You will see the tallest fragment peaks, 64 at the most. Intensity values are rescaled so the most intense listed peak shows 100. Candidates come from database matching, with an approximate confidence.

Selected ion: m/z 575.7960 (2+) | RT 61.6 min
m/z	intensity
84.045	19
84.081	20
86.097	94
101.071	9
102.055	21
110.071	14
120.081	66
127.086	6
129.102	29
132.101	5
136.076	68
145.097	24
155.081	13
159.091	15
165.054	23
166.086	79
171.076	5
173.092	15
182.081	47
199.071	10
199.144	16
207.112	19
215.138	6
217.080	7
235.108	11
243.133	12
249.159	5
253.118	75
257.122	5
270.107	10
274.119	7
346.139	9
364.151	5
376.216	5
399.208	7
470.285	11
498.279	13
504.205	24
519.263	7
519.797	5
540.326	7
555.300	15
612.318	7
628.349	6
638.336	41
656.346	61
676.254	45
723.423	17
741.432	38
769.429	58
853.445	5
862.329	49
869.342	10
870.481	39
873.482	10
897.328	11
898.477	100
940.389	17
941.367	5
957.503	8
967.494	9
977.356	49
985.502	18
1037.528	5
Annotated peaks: 166.086 y1+, 253.118 y2+, 399.208 b3+, 498.279 b4+, 555.300 b5+, 656.346 b6+, 769.429 b7+, 898.477 b8+, 985.502 b9+, 235.108 y2-H2O+, 364.151 y3-H2O+, 638.336 b6-H2O+, 376.216 b7-H2O++, 967.494 b9-H2O+, 470.285 a4+, 628.349 a6+, 741.432 a7+, 870.481 a8+, 199.071 int. ES-H2O, 215.138 int. TL, 217.080 int. ES, 243.133 int. LE, 84.045 imm. E-H2O, 86.097 imm. L/I, 101.071 imm. Q, 102.055 imm. E, 120.081 imm. F
Leading candidate: RQNVGTLESF, very strong
Calculated mass: 1149.5778 Da
Error: -0.3 ppm
Share of listed intensity explained: 57%
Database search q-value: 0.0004
Protein: Aftiphilin (AFTPH, Q6ULP2)
Organism: Homo sapiens
Observed mass: 1149.577 Da
Residues the ladder does not order: R1-N3

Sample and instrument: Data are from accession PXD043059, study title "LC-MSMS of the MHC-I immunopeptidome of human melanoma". Biological source: Homo sapiens. Experimental condition: extract: MHC class I immunoprecipitated peptides. No protease was added before measurement. The instrument used was orbitrap.